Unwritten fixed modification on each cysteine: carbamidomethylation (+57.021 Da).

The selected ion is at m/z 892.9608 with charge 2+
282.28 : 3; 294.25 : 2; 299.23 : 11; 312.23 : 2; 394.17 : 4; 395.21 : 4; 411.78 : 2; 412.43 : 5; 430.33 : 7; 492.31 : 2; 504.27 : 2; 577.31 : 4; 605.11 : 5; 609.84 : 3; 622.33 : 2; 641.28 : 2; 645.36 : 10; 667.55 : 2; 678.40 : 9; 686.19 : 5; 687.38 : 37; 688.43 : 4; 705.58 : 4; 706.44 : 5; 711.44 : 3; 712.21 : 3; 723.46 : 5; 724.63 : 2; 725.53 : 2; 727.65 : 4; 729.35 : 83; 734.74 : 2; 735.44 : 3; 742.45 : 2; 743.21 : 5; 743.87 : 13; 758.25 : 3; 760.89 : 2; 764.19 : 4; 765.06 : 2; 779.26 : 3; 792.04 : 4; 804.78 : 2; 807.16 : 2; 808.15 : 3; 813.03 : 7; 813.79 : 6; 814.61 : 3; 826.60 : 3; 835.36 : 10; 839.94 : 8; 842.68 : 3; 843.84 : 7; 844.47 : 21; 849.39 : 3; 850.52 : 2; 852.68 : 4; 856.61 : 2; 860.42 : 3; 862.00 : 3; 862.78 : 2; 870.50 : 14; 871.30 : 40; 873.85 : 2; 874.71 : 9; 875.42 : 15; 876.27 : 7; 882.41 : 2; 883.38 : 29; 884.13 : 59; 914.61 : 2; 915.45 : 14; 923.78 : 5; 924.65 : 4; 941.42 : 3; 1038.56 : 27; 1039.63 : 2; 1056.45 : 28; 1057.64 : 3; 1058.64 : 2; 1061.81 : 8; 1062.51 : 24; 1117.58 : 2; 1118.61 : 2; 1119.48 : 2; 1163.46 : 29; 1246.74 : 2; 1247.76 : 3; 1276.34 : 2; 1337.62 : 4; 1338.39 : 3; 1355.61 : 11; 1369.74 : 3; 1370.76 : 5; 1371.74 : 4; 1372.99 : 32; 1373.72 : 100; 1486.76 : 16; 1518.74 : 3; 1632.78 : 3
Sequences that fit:
  QGLLPLTFADPSDYNK[Label:13C(6)] (0.99)
PTMs: a heavy SILAC label on K16 | Molecular formula: C75[13C]6H123N19O26 | Calculated monoisotopic mass: 1783.9088 Da | Share of listed intensity explained: 61% | Bond coverage: 10 of 15 | Neutral mass: 1783.907 Da
Interpreted peaks: 282.28 b3-NH3; 299.23 b3; 394.17 b4-H2O; 430.33 y3; 492.31 b5-NH3; 622.33 b6; 678.40 y12-H2O++; 687.38 y12++; 705.58 b7-H2O; 706.44 b7-NH3; 711.44 y6-H2O; 723.46 b7; 724.63 b7 isotope; 729.35 y6; 743.87 y13++; 844.47 y7; 870.50 b8; 884.13 parent-H2O++; 915.45 y8; 1038.56 b10-H2O; 1056.45 b10; 1057.64 b10 isotope; 1062.51 y9; 1163.46 y10; 1337.62 b13-H2O; 1355.61 b13; 1373.72 y12; 1486.76 y13; 1518.74 b14; 1632.78 b15

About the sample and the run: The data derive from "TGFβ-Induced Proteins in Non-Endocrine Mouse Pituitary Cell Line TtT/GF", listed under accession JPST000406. Organism: Mus musculus. Recorded for this sample: strain: TtT/GF; material: cultured cells; silac mix: vehicle (light) and SB431542 TGFβ receptor I inhibitor (heavy); fraction: fraction 2. Digestion of the proteins employed trypsin. Instrument: LTQ Orbitrap. Low-resolution MS/MS; allow 0.5 m/z on fragment masses.